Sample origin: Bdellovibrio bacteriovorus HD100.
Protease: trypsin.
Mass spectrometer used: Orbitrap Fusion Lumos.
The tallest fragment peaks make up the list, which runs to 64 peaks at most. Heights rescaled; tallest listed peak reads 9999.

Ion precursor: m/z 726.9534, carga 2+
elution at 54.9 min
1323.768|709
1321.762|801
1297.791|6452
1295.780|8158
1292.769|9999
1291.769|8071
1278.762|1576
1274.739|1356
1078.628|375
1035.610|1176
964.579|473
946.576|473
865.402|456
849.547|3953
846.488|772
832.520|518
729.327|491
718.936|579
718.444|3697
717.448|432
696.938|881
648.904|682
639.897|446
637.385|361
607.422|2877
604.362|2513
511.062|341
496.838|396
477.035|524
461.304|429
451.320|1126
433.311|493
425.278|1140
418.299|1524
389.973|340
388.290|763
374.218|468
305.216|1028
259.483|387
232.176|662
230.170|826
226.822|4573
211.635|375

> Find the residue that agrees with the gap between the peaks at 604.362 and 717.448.
The spacing of 113.086 matches leucine or isoleucine (L/I), whose residue mass is 113.084.

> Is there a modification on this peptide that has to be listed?
Yes, specifically a TMTpro tag on the N-terminus and a TMTpro tag on K6.

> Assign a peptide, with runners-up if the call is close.
[+304.2071]-LADLEK[+304.2071]R
How sure: 99%

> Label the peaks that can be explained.
tag ion 305.22 | b1 418.30 | y4 2+ 425.28 | b3 604.36 | y2 607.42 | b6 2+ 639.90 | b4 717.45 | prec-NH3 2+ 718.44 | y4-NH3 832.52 | b5 846.49 | y4 849.55 | y5 964.58 | y6 1035.61

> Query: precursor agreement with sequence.
Referenced to the computed m/z of 726.9551, the error is -2.4 ppm.

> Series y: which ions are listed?
y2, y4, y5 and y6.